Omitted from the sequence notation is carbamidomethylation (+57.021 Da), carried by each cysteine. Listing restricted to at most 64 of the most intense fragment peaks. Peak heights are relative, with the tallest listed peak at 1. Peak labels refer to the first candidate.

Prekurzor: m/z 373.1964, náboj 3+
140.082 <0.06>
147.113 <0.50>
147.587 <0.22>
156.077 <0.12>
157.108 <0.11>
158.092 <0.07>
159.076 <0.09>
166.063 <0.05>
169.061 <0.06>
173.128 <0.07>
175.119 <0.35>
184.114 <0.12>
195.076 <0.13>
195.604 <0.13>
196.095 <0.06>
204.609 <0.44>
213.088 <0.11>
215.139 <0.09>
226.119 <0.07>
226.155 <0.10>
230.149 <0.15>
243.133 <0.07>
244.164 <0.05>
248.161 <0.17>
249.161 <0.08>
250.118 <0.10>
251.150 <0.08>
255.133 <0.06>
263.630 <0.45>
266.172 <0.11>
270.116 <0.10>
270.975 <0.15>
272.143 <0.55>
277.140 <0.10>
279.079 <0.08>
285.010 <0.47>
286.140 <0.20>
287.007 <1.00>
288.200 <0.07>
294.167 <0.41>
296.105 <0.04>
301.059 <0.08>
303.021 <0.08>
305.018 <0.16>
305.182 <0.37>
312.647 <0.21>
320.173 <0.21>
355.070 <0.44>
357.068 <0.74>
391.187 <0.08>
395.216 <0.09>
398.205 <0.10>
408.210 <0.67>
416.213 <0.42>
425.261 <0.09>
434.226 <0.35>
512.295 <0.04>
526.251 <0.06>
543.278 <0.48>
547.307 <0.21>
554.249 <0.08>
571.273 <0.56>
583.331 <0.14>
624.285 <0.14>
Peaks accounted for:
  147.11 y1 +K
  248.16 y2 +T
  305.18 y3 +G
  434.23 y4 +E
  547.31 y5 +I
  294.17 b2 +RH
  147.59 b2(2+)
  408.21 b3 +N
  204.61 b3(2+)
  571.27 b4 +Y
  286.14 b4(2+)
  230.15 y2-H2O
  416.21 y4-H2O
  277.14 b2-NH3
  391.19 b3-NH3
  195.60 b3-H2O(2+)
  196.10 b3-NH3(2+)
  554.25 b4-NH3
  266.17 a2
  543.28 a4
  159.08 internal GT
  215.14 internal IE-CO
  243.13 internal IE
First choice: RHNYIEGTK
Est. probability: 0.99
Calculated monoisotopic mass: 1116.5676 Da
Error: -0.2 ppm
Observed mass: 1116.567 Da
Specificity: one end was not made by the enzyme
Order taken from the database: R1-H2

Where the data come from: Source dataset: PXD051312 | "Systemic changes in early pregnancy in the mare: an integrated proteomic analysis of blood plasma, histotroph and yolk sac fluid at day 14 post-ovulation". The origin of the sample is Equus caballus. Digestion was done with trypsin. How were the ions fragmented? By HCD.